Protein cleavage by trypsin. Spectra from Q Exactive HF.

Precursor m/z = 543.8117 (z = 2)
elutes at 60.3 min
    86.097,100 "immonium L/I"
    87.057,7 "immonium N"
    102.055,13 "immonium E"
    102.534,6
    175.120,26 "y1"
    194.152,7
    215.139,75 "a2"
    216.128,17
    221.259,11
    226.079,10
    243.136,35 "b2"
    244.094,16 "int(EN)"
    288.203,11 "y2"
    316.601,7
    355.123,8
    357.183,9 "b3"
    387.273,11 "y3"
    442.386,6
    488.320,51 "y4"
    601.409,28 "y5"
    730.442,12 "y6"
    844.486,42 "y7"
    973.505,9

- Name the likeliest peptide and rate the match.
  LENELTVIR 0.99

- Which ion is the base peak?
  The ion observed at m/z 86.097 is immonium L/I. It represents the immonium ion of leucine or isoleucine.